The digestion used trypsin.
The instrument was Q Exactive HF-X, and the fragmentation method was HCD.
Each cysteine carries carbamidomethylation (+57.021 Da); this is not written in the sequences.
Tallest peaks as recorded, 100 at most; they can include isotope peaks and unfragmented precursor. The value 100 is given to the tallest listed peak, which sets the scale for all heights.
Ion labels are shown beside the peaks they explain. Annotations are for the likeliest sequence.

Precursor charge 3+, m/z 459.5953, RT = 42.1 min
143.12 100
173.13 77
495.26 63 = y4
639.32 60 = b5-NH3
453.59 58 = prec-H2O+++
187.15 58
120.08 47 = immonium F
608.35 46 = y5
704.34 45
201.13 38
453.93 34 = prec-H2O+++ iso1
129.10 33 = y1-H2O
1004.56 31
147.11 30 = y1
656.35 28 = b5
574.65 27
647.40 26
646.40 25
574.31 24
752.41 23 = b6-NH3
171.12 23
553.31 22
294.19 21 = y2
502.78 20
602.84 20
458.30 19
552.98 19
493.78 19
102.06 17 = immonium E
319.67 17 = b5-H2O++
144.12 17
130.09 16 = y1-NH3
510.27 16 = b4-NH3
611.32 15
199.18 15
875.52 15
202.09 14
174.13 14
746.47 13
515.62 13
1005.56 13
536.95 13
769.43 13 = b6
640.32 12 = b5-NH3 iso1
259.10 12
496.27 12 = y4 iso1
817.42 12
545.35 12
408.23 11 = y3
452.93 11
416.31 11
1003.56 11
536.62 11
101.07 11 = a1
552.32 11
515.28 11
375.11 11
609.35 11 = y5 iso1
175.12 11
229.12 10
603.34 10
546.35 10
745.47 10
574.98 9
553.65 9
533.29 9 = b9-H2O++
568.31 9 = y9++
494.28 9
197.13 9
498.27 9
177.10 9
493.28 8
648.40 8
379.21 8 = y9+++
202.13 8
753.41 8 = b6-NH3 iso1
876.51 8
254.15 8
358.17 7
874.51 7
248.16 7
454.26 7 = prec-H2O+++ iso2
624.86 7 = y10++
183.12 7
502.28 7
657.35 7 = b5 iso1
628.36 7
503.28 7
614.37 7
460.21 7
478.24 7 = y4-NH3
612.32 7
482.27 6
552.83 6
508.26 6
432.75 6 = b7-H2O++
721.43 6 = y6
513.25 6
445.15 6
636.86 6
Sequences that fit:
#1 QLREEIISNFK [99%]
Modified residues: none
Elemental formula: C61H101N17O19
Calculated monoisotopic mass: 1375.7460 Da
Error: +13.1 ppm
Backbone bonds with an ion: 8 of 10
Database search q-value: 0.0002
Source protein: RNase adapter RapZ (CKN69_00485, A0A5F0MY82)
Residues: 149-159
Measured neutral mass: 1375.764 Da
Residues the ladder does not order: R3-E5
Apparently also in the isolation window: GLTVEEVTELRK [z=3] - 171.12 [b2] | 545.35 [y4] | 646.40 [y5] | 745.47 [y6] | 874.51 [y7] | 1003.56 [y8]